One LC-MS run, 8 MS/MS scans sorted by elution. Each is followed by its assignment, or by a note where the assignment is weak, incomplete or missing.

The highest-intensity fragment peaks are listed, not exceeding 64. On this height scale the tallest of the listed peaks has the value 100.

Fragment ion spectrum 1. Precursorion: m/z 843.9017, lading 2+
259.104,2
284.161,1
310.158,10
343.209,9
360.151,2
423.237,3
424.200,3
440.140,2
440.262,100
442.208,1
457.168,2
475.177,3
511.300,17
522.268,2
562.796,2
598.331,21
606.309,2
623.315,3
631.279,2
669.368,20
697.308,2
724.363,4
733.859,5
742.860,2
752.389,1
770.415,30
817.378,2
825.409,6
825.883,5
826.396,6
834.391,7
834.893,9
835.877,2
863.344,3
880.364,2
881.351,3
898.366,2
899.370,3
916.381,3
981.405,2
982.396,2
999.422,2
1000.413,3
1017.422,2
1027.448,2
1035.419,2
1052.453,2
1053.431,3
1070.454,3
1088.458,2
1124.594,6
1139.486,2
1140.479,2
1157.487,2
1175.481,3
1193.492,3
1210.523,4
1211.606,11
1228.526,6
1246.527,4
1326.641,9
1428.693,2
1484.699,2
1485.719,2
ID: SNGTDSK[Biotin]TASAPPAR via the M+1 peak
Certainty: probable
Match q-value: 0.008
Peak assignments:
259.104,2 <b3>
284.161,1 <unknown>
310.158,10 <unknown>
343.209,9 <y3>
360.151,2 <b4>
423.237,3 <y4-NH3>
424.200,3 <int SK[Biotin]-H2O>
440.140,2 <unknown>
440.262,100 <y4>
442.208,1 <int SK[Biotin]>
457.168,2 <b5-H2O>
475.177,3 <b5>
511.300,17 <y5>
522.268,2 <unknown>
562.796,2 <y9 2+>
598.331,21 <y6>
606.309,2 <y10 2+>
623.315,3 <unknown>
631.279,2 <unknown>
669.368,20 <y7>
697.308,2 <unknown>
724.363,4 <unknown>
733.859,5 <y13-H2O 2+>
742.860,2 <y13 2+>
752.389,1 <unknown>
770.415,30 <y8>
817.378,2 <unknown>
825.409,6 <unknown>
825.883,5 <unknown>
826.396,6 <unknown>
834.391,7 <p-H2O 2+>
834.893,9 <p-NH3 2+>
835.877,2 <unknown>
863.344,3 <unknown>
880.364,2 <unknown>
881.351,3 <unknown>
898.366,2 <b7-H2O>
899.370,3 <b7-H2O M+1>
916.381,3 <b7>
981.405,2 <unknown>
982.396,2 <unknown>
999.422,2 <b8-H2O>
1000.413,3 <b8-NH3>
1017.422,2 <b8>
1027.448,2 <unknown>
1035.419,2 <unknown>
1052.453,2 <unknown>
1053.431,3 <unknown>
1070.454,3 <b9-H2O>
1088.458,2 <b9>
1124.594,6 <y9>
1139.486,2 <unknown>
1140.479,2 <unknown>
1157.487,2 <b10-H2O>
1175.481,3 <b10>
1193.492,3 <unknown>
1210.523,4 <unknown>
1211.606,11 <y10>
1228.526,6 <b11-H2O>
1246.527,4 <b11>
1326.641,9 <y11>
1428.693,2 <unknown>
1484.699,2 <y13>
1485.719,2 <unknown>

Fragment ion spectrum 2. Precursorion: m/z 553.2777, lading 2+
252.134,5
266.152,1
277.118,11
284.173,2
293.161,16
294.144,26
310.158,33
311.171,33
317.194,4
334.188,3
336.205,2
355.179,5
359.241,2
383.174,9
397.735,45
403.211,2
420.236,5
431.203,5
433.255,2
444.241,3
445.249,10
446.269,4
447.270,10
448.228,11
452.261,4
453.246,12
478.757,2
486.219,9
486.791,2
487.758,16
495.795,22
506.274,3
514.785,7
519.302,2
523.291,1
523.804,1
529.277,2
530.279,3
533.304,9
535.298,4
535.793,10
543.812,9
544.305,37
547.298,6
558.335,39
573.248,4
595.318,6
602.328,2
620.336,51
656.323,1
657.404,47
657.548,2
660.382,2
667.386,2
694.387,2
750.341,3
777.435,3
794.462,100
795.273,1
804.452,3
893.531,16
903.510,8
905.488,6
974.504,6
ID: MK[Biotin]SSSIAR
Certainty: uncertain
Peak assignments:
252.134,5 <unknown>
266.152,1 <unknown>
277.118,11 <unknown>
284.173,2 <unknown>
293.161,16 <unknown>
294.144,26 <unknown>
310.158,33 <unknown>
311.171,33 <unknown>
317.194,4 <unknown>
334.188,3 <unknown>
336.205,2 <unknown>
355.179,5 <unknown>
359.241,2 <y3>
383.174,9 <unknown>
397.735,45 <unknown>
403.211,2 <unknown>
420.236,5 <unknown>
431.203,5 <unknown>
433.255,2 <unknown>
444.241,3 <unknown>
445.249,10 <unknown>
446.269,4 <y4>
447.270,10 <unknown>
448.228,11 <unknown>
452.261,4 <unknown>
453.246,12 <unknown>
478.757,2 <y7-H2O 2+>
486.219,9 <b2>
486.791,2 <unknown>
487.758,16 <y7 2+>
495.795,22 <unknown>
506.274,3 <unknown>
514.785,7 <unknown>
519.302,2 <unknown>
523.291,1 <unknown>
523.804,1 <unknown>
529.277,2 <unknown>
530.279,3 <unknown>
533.304,9 <y5>
535.298,4 <unknown>
535.793,10 <unknown>
543.812,9 <unknown>
544.305,37 <unknown>
547.298,6 <unknown>
558.335,39 <unknown>
573.248,4 <b3>
595.318,6 <unknown>
602.328,2 <y6-H2O>
620.336,51 <y6>
656.323,1 <unknown>
657.404,47 <unknown>
657.548,2 <unknown>
660.382,2 <unknown>
667.386,2 <unknown>
694.387,2 <unknown>
750.341,3 <unknown>
777.435,3 <unknown>
794.462,100 <unknown>
795.273,1 <unknown>
804.452,3 <unknown>
893.531,16 <unknown>
903.510,8 <unknown>
905.488,6 <unknown>
974.504,6 <y7>

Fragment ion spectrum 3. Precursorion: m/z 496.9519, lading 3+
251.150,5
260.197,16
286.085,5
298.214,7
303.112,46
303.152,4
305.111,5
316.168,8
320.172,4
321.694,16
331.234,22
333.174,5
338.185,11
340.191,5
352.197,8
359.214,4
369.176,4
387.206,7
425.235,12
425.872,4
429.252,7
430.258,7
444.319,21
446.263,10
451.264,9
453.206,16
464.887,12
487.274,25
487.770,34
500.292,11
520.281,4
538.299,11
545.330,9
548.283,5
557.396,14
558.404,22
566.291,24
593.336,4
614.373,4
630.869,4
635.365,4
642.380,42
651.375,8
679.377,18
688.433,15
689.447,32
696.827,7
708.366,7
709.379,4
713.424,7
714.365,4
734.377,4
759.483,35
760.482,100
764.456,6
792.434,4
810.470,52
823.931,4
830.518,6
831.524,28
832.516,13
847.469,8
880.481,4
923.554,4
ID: LDVTHIPAPVLDAK
Certainty: secure
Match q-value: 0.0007; Specificity: one end was not made by the enzyme
Peak assignments:
251.150,5 <unknown>
260.197,16 <unknown>
286.085,5 <unknown>
298.214,7 <unknown>
303.112,46 <unknown>
303.152,4 <unknown>
305.111,5 <unknown>
316.168,8 <unknown>
320.172,4 <unknown>
321.694,16 <y6 2+>
331.234,22 <unknown>
333.174,5 <y3>
338.185,11 <unknown>
340.191,5 <b6 2+>
352.197,8 <int THI>
359.214,4 <unknown>
369.176,4 <unknown>
387.206,7 <unknown>
425.235,12 <int PVLD>
425.872,4 <unknown>
429.252,7 <unknown>
430.258,7 <unknown>
444.319,21 <unknown>
446.263,10 <y4>
451.264,9 <int VTHI>
453.206,16 <int DVTH>
464.887,12 <unknown>
487.274,25 <unknown>
487.770,34 <unknown>
500.292,11 <unknown>
520.281,4 <unknown>
538.299,11 <a5>
545.330,9 <y5>
548.283,5 <b5-H2O>
557.396,14 <unknown>
558.404,22 <unknown>
566.291,24 <b5>
593.336,4 <unknown>
614.373,4 <unknown>
630.869,4 <y12 2+>
635.365,4 <unknown>
642.380,42 <y6>
651.375,8 <unknown>
679.377,18 <b6>
688.433,15 <unknown>
689.447,32 <unknown>
696.827,7 <unknown>
708.366,7 <unknown>
709.379,4 <unknown>
713.424,7 <y7>
714.365,4 <unknown>
734.377,4 <unknown>
759.483,35 <unknown>
760.482,100 <unknown>
764.456,6 <unknown>
792.434,4 <unknown>
810.470,52 <y8>
823.931,4 <unknown>
830.518,6 <unknown>
831.524,28 <unknown>
832.516,13 <unknown>
847.469,8 <b8>
880.481,4 <unknown>
923.554,4 <y9>

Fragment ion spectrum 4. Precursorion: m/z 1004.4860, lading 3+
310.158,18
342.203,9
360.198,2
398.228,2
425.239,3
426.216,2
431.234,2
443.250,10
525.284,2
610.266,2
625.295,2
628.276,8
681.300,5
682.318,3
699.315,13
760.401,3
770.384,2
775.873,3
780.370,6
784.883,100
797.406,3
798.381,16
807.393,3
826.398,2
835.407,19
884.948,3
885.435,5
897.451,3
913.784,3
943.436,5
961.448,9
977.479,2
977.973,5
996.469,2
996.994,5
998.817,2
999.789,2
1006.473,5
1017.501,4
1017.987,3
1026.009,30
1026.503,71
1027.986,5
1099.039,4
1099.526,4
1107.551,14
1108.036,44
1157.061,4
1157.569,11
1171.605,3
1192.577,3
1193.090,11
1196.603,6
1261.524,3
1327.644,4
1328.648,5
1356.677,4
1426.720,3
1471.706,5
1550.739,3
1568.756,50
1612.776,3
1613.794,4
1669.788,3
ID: TGDK[Biotin]AVYPGQGVGEVMGIEHTEVAGQR
Certainty: probable
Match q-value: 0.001
Peak assignments:
310.158,18 <unknown>
342.203,9 <unknown>
360.198,2 <y3>
398.228,2 <unknown>
425.239,3 <unknown>
426.216,2 <unknown>
431.234,2 <y4>
443.250,10 <unknown>
525.284,2 <int K[Biotin]AV>
610.266,2 <b4-H2O>
625.295,2 <unknown>
628.276,8 <b4>
681.300,5 <b5-H2O>
682.318,3 <unknown>
699.315,13 <b5>
760.401,3 <y7>
770.384,2 <a6>
775.873,3 <unknown>
780.370,6 <b6-H2O>
784.883,100 <unknown>
797.406,3 <unknown>
798.381,16 <b6>
807.393,3 <unknown>
826.398,2 <unknown>
835.407,19 <unknown>
884.948,3 <y17 2+>
885.435,5 <unknown>
897.451,3 <y8>
913.784,3 <unknown>
943.436,5 <b7-H2O>
961.448,9 <b7>
977.479,2 <y19 2+>
977.973,5 <y19 2+ M+1>
996.469,2 <unknown>
996.994,5 <unknown>
998.817,2 <p-NH3 3+>
999.789,2 <unknown>
1006.473,5 <unknown>
1017.501,4 <y20-NH3 2+>
1017.987,3 <unknown>
1026.009,30 <y20 2+>
1026.503,71 <y9>
1027.986,5 <unknown>
1099.039,4 <y21-NH3 2+>
1099.526,4 <unknown>
1107.551,14 <y21 2+>
1108.036,44 <unknown>
1157.061,4 <y22 2+>
1157.569,11 <unknown>
1171.605,3 <unknown>
1192.577,3 <y23 2+>
1193.090,11 <unknown>
1196.603,6 <y11>
1261.524,3 <unknown>
1327.644,4 <y12>
1328.648,5 <y12 M+1>
1356.677,4 <unknown>
1426.720,3 <y13>
1471.706,5 <unknown>
1550.739,3 <unknown>
1568.756,50 <unknown>
1612.776,3 <y15>
1613.794,4 <unknown>
1669.788,3 <unknown>

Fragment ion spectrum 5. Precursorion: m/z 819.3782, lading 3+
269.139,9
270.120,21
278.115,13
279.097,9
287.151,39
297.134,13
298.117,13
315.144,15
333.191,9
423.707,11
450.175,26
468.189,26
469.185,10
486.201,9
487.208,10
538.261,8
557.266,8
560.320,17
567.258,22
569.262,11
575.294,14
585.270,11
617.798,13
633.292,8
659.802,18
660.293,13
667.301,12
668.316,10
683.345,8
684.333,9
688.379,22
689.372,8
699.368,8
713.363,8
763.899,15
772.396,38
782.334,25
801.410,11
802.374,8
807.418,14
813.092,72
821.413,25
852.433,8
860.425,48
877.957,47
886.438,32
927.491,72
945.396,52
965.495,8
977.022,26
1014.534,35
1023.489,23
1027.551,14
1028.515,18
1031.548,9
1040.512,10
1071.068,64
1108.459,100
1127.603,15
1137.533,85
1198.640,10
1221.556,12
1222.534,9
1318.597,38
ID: RFAEAIGDYNPIYYDEEYAR via the M+1 peak
Certainty: secure
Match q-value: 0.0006
Peak assignments:
269.139,9 <unknown>
270.120,21 <unknown>
278.115,13 <unknown>
279.097,9 <unknown>
287.151,39 <b2-NH3>
297.134,13 <unknown>
298.117,13 <unknown>
315.144,15 <unknown>
333.191,9 <unknown>
423.707,11 <unknown>
450.175,26 <unknown>
468.189,26 <unknown>
469.185,10 <unknown>
486.201,9 <unknown>
487.208,10 <unknown>
538.261,8 <y4>
557.266,8 <unknown>
560.320,17 <unknown>
567.258,22 <unknown>
569.262,11 <unknown>
575.294,14 <b5>
585.270,11 <unknown>
617.798,13 <b11 2+>
633.292,8 <unknown>
659.802,18 <y10 2+>
660.293,13 <unknown>
667.301,12 <y5>
668.316,10 <unknown>
683.345,8 <unknown>
684.333,9 <unknown>
688.379,22 <b6>
689.372,8 <unknown>
699.368,8 <unknown>
713.363,8 <unknown>
763.899,15 <unknown>
772.396,38 <unknown>
782.334,25 <y6>
801.410,11 <unknown>
802.374,8 <unknown>
807.418,14 <unknown>
813.092,72 <unknown>
821.413,25 <unknown>
852.433,8 <unknown>
860.425,48 <b8>
877.957,47 <unknown>
886.438,32 <unknown>
927.491,72 <unknown>
945.396,52 <y7>
965.495,8 <unknown>
977.022,26 <unknown>
1014.534,35 <unknown>
1023.489,23 <b9>
1027.551,14 <unknown>
1028.515,18 <unknown>
1031.548,9 <unknown>
1040.512,10 <unknown>
1071.068,64 <unknown>
1108.459,100 <y8>
1127.603,15 <unknown>
1137.533,85 <b10>
1198.640,10 <unknown>
1221.556,12 <unknown>
1222.534,9 <unknown>
1318.597,38 <y10>

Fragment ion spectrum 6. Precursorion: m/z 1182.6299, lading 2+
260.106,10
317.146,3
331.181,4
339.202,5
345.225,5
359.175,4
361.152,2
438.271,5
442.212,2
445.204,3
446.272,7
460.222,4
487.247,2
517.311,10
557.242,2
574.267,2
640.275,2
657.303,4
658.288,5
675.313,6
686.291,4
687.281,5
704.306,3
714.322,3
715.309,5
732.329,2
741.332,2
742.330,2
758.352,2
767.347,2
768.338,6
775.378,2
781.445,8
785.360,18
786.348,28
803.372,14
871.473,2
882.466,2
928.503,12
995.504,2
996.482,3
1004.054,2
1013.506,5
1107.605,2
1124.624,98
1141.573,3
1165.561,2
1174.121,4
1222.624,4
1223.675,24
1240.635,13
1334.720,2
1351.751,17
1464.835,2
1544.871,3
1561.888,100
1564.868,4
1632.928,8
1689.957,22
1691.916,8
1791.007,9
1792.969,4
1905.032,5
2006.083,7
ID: GMAVTNTGAPIQVPVGK[Biotin]ATLGR
Certainty: probable
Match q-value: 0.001
Peak assignments:
260.106,10 <b3>
317.146,3 <int TNT>
331.181,4 <a4>
339.202,5 <int PIQ>
345.225,5 <y3>
359.175,4 <b4>
361.152,2 <unknown>
438.271,5 <int PIQV>
442.212,2 <b5-H2O>
445.204,3 <unknown>
446.272,7 <y4>
460.222,4 <b5>
487.247,2 <unknown>
517.311,10 <y5>
557.242,2 <b6-NH3>
574.267,2 <b6>
640.275,2 <unknown>
657.303,4 <b7-H2O>
658.288,5 <b7-NH3>
675.313,6 <b7>
686.291,4 <unknown>
687.281,5 <unknown>
704.306,3 <unknown>
714.322,3 <b8-H2O>
715.309,5 <b8-NH3>
732.329,2 <b8>
741.332,2 <unknown>
742.330,2 <unknown>
758.352,2 <unknown>
767.347,2 <unknown>
768.338,6 <unknown>
775.378,2 <a9>
781.445,8 <y13 2+>
785.360,18 <b9-H2O>
786.348,28 <b9-NH3>
803.372,14 <b9>
871.473,2 <unknown>
882.466,2 <unknown>
928.503,12 <y7>
995.504,2 <b11-H2O>
996.482,3 <b11-NH3>
1004.054,2 <unknown>
1013.506,5 <b11>
1107.605,2 <y9-NH3>
1124.624,98 <y9>
1141.573,3 <b12>
1165.561,2 <unknown>
1174.121,4 <p-NH3 2+>
1222.624,4 <b13-H2O>
1223.675,24 <unknown>
1240.635,13 <b13>
1334.720,2 <y11-NH3>
1351.751,17 <y11>
1464.835,2 <y12>
1544.871,3 <y13-NH3>
1561.888,100 <y13>
1564.868,4 <unknown>
1632.928,8 <y14>
1689.957,22 <y15>
1691.916,8 <unknown>
1791.007,9 <y16>
1792.969,4 <unknown>
1905.032,5 <y17>
2006.083,7 <y18>

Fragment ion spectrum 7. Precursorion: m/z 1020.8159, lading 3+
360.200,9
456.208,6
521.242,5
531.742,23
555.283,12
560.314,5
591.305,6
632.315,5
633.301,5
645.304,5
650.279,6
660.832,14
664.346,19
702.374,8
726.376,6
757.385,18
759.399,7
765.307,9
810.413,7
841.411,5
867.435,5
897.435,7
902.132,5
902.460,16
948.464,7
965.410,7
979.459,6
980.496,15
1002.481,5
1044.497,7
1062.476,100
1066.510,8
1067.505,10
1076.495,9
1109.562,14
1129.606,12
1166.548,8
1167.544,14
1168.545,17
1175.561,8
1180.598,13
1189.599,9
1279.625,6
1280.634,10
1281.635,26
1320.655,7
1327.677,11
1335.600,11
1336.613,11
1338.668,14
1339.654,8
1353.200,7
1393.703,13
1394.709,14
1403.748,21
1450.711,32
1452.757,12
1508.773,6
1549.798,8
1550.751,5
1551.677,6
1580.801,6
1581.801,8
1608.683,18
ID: AHPVYLEGLEATGIGSEC[Carbamidomethyl]IPSLDEMNEK via the M+1 peak
Certainty: secure
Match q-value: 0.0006
Peak assignments:
360.200,9 <unknown>
456.208,6 <unknown>
521.242,5 <y4>
531.742,23 <y9 2+>
555.283,12 <b10 2+>
560.314,5 <unknown>
591.305,6 <unknown>
632.315,5 <b12-H2O 2+>
633.301,5 <unknown>
645.304,5 <unknown>
650.279,6 <y5>
660.832,14 <b13-H2O 2+>
664.346,19 <unknown>
702.374,8 <unknown>
726.376,6 <b14 2+>
757.385,18 <unknown>
759.399,7 <unknown>
765.307,9 <y6>
810.413,7 <b7>
841.411,5 <unknown>
867.435,5 <b8>
897.435,7 <unknown>
902.132,5 <unknown>
902.460,16 <unknown>
948.464,7 <unknown>
965.410,7 <unknown>
979.459,6 <unknown>
980.496,15 <unknown>
1002.481,5 <unknown>
1044.497,7 <unknown>
1062.476,100 <y9>
1066.510,8 <unknown>
1067.505,10 <unknown>
1076.495,9 <unknown>
1109.562,14 <b10>
1129.606,12 <unknown>
1166.548,8 <unknown>
1167.544,14 <unknown>
1168.545,17 <unknown>
1175.561,8 <y10>
1180.598,13 <b11>
1189.599,9 <unknown>
1279.625,6 <unknown>
1280.634,10 <unknown>
1281.635,26 <b12>
1320.655,7 <b13-H2O>
1327.677,11 <unknown>
1335.600,11 <y11>
1336.613,11 <y11 M+1>
1338.668,14 <b13>
1339.654,8 <unknown>
1353.200,7 <unknown>
1393.703,13 <unknown>
1394.709,14 <unknown>
1403.748,21 <unknown>
1450.711,32 <unknown>
1452.757,12 <unknown>
1508.773,6 <b15>
1549.798,8 <unknown>
1550.751,5 <unknown>
1551.677,6 <y13>
1580.801,6 <unknown>
1581.801,8 <unknown>
1608.683,18 <y14>

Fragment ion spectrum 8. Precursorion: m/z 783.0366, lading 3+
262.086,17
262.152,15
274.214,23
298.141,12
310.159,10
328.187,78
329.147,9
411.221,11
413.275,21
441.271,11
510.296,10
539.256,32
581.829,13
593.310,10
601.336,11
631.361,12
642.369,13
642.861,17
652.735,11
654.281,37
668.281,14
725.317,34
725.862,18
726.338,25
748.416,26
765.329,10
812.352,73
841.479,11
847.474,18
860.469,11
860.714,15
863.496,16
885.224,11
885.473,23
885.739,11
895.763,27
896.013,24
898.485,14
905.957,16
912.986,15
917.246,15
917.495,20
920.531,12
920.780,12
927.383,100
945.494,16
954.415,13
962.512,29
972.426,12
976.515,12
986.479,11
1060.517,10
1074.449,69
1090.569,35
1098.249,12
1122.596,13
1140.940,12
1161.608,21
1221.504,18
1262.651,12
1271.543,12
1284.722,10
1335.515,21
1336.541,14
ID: LVDISLEAGLNM[Oxidation]FDSADNYSR via the M+1 peak
Certainty: secure
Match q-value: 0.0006
Peak assignments:
262.086,17 <int NM[Oxidation]>
262.152,15 <y2>
274.214,23 <unknown>
298.141,12 <unknown>
310.159,10 <unknown>
328.187,78 <b3>
329.147,9 <unknown>
411.221,11 <unknown>
413.275,21 <a4>
441.271,11 <b4>
510.296,10 <b5-H2O>
539.256,32 <y4>
581.829,13 <unknown>
593.310,10 <unknown>
601.336,11 <unknown>
631.361,12 <unknown>
642.369,13 <unknown>
642.861,17 <unknown>
652.735,11 <unknown>
654.281,37 <y5>
668.281,14 <unknown>
725.317,34 <y6>
725.862,18 <unknown>
726.338,25 <unknown>
748.416,26 <unknown>
765.329,10 <unknown>
812.352,73 <y7>
841.479,11 <b8>
847.474,18 <unknown>
860.469,11 <unknown>
860.714,15 <unknown>
863.496,16 <unknown>
885.224,11 <unknown>
885.473,23 <unknown>
885.739,11 <unknown>
895.763,27 <unknown>
896.013,24 <unknown>
898.485,14 <b9>
905.957,16 <unknown>
912.986,15 <unknown>
917.246,15 <unknown>
917.495,20 <unknown>
920.531,12 <unknown>
920.780,12 <unknown>
927.383,100 <y8>
945.494,16 <unknown>
954.415,13 <unknown>
962.512,29 <unknown>
972.426,12 <unknown>
976.515,12 <unknown>
986.479,11 <unknown>
1060.517,10 <unknown>
1074.449,69 <y9>
1090.569,35 <unknown>
1098.249,12 <unknown>
1122.596,13 <unknown>
1140.940,12 <unknown>
1161.608,21 <unknown>
1221.504,18 <y10>
1262.651,12 <unknown>
1271.543,12 <unknown>
1284.722,10 <unknown>
1335.515,21 <y11>
1336.541,14 <unknown>

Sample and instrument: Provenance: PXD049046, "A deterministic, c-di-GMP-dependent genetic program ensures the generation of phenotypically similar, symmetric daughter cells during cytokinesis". The specimen is from Myxococcus xanthus. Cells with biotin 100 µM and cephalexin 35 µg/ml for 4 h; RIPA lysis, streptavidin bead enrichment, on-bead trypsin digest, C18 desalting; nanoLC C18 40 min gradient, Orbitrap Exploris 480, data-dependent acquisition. The digestion used trypsin. Measured on Orbitrap Exploris 480 (HCD).